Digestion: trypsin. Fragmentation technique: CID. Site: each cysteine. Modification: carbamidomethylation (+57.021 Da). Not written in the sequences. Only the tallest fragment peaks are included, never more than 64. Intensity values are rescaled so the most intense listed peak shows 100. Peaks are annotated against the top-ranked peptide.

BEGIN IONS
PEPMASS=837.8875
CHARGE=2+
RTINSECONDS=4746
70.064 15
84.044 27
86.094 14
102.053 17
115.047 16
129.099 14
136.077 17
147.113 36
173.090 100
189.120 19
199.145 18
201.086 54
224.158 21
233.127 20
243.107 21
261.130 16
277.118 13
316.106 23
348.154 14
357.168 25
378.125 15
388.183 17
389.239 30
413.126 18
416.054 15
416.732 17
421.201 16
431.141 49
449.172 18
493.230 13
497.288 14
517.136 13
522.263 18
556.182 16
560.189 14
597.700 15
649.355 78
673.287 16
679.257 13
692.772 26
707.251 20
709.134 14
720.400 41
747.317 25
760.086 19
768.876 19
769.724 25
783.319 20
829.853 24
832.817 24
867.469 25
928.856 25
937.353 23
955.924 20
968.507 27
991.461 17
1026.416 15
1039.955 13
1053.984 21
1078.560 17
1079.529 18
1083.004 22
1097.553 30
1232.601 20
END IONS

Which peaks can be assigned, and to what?
- 70.06: Imm-P
- 84.04: Imm-E-H2O
- 102.05: Imm-E
- 136.08: Imm-Y
- 147.11: y1+
- 173.09: a2+
- 201.09: b2+
- 277.12: int(FE)
- 389.24: y3+
- 413.13: b4-H2O+
- 431.14: b4+
- 649.36: y5+
- 679.26: a6+
- 707.25: b6+
- 720.40: y6+
- 867.47: y7+
- 937.35: b8-H2O+
- 968.51: y8+
- 1026.42: b9+
- 1079.53: y9-H2O+
- 1097.55: y9+

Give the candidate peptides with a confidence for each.
AEDDFETFAPYLEK
Assignment confidence: secure
Runners-up: -

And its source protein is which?
Metal-dependent carboxypeptidase (HFX_0384, I3R1L0), residues 125 to 138.

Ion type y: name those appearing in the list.
y1, y3, y5, y6, y7, y8 and y9.

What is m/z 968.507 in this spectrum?
For m/z 968.507, the assignment is y8+: the last 8 residues (TFAPYLEK), charge 1+.